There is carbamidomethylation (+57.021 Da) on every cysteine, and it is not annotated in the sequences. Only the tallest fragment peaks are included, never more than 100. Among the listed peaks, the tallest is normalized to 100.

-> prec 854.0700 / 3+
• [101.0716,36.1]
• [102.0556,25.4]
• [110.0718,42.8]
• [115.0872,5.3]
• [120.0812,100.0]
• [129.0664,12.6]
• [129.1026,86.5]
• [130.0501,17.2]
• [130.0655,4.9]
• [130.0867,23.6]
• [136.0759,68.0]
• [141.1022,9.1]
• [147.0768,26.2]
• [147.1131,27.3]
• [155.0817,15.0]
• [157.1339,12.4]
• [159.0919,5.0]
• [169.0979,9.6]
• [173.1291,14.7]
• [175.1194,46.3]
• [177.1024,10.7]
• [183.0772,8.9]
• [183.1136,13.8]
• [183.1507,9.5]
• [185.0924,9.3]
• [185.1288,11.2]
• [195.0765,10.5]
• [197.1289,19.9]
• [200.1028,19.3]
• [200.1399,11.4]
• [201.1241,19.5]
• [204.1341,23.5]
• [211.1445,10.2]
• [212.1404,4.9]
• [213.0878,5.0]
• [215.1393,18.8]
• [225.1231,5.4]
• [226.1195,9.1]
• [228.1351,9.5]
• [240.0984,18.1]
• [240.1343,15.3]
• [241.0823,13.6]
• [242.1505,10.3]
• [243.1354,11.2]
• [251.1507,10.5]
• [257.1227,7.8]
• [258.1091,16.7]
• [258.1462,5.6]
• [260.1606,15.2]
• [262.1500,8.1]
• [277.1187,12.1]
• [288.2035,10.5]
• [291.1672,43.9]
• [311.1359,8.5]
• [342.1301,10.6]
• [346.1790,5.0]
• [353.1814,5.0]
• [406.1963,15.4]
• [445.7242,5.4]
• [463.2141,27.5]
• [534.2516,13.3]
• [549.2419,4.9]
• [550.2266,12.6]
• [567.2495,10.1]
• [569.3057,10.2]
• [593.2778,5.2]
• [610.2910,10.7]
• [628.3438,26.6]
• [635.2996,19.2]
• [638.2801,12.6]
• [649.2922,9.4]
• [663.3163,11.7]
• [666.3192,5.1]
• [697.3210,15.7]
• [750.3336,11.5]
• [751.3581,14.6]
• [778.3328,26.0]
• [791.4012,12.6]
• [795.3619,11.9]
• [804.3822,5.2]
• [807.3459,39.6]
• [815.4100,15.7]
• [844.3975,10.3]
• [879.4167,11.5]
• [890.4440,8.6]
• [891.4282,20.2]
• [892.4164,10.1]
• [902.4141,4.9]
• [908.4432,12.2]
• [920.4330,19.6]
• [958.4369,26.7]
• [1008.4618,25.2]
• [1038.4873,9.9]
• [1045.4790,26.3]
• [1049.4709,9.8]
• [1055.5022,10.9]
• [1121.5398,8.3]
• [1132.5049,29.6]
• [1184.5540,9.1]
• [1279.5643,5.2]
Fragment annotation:
- y1, 147.1131
- y2, 204.1341
- y3, 291.1672
- y4, 406.1963
- y5, 463.2141
- y6, 534.2516
- y7, 635.2996
- y8, 750.3336
- y9, 807.3459
- y10, 920.4330
- y11, 1049.4709
- b2, 228.1351
- b5, 567.2495
- b6, 666.3192
- b7, 795.3619
- b8, 908.4432
- b9, 1055.5022
- b10, 1184.5540
- y1-H2O, 129.1026
- y1-NH3, 130.0867
- y10-H2O, 902.4141
- b5-H2O, 549.2419
- b5-NH3, 550.2266
- b6-NH3, 649.2922
- b7-NH3, 778.3328
- b8-H2O, 890.4440
- b8-NH3, 891.4282
- b8-H2O^2, 445.7242
- b9-NH3, 1038.4873
- a1, 101.0716
- a2, 200.1399
- imm(E), 102.0556
- imm(H), 110.0718
- imm(F), 120.0812
Putative IDs:
* QVDSHVELFEAQQELGDTAGN[Deamidated]SGK | 0.90
Mods: deamidation on N21 | Share of listed intensity explained: 45% | Source protein: Inhibitor of growth protein 1 (ING1, Q9UK53) | Order taken from the database: Q1-V2, D3-H5, A11-Q13

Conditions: Sample: Homo sapiens. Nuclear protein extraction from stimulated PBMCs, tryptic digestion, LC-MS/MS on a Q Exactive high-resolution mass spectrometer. Digestion was done with trypsin. MS/MS fragmentation: HCD.